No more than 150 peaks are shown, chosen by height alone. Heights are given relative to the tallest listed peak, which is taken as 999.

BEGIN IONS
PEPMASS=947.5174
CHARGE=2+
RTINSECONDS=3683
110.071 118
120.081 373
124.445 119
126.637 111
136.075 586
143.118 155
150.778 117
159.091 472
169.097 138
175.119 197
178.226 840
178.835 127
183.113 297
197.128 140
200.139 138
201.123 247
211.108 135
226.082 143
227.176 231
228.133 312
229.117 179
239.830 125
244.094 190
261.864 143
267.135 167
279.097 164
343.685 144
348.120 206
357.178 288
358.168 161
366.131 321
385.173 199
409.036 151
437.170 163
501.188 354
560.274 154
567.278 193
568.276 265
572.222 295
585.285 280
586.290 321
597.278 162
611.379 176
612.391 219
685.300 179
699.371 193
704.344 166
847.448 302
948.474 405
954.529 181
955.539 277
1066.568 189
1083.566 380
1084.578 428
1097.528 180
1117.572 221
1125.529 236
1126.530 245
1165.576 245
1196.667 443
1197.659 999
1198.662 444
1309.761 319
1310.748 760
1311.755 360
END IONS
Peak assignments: 611.379 = y_5, 954.529 = y_8, 1083.566 = y_9, 1196.667 = y_10, 1309.761 = y_11, 229.117 = b_2, 358.168 = b_3, 585.285 = b_5, 1066.568 = y_9-NH3, 211.108 = b_2-H2O, 567.278 = b_5-H2O, 201.123 = a_2, 1084.578 = y_9 13C
Match: EVENLILENTQLLETK[+8.0142] [medium, 80%]; or something unlisted [very low, 20%]
Measured neutral mass: 1893.020 Da

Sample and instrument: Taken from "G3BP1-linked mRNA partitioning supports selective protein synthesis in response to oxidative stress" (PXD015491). Sample species: Homo sapiens. Digest: trypsin. The measurements used Orbitrap Fusion Lumos as the mass spectrometer and HCD for fragmentation.